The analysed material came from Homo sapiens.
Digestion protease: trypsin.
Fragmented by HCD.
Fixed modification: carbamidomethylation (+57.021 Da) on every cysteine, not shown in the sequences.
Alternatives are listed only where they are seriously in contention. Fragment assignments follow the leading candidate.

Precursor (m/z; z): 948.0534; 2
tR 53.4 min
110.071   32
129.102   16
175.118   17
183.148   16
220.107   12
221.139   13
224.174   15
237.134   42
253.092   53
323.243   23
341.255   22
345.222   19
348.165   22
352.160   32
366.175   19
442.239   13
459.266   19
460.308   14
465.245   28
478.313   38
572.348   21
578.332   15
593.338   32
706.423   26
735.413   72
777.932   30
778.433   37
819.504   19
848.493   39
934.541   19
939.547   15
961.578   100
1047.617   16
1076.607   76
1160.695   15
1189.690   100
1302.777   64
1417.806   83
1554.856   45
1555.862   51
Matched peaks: 110.071 (imm H), 175.118 (y1), 224.174 (b2-18), 237.134 (internal VH), 253.092 (internal HD), 323.243 (b3-18), 341.255 (b3), 345.222 (y3), 352.160 (internal VHD), 366.175 (internal HDI), 442.239 (y4-17), 459.266 (y4), 465.245 (internal LVHD), 478.313 (b4), 572.348 (y5), 593.338 (b5), 706.423 (b6), 735.413 (y6), 777.932 (y13^2), 778.433 (y13^2 iso1), 819.504 (b7), 848.493 (y7), 934.541 (b8), 939.547 (prec-17^2), 961.578 (y8), 1047.617 (b9), 1076.607 (y9), 1160.695 (b10), 1189.690 (y10), 1302.777 (y11), 1417.806 (y12), 1554.856 (y13), 1555.862 (y13 iso1)
Likeliest peptide: KLVHDIIDLIYLNGLR, 0.99
Precursor error: -6.2 ppm
Share of listed intensity explained: 92%
Source protein: Probable tubulin polyglutamylase TTLL2 (TTLL2, Q9BWV7)
Organism: Homo sapiens
Neutral mass: 1894.092 Da
Stretches of unproven order: K1-V3, G14-L15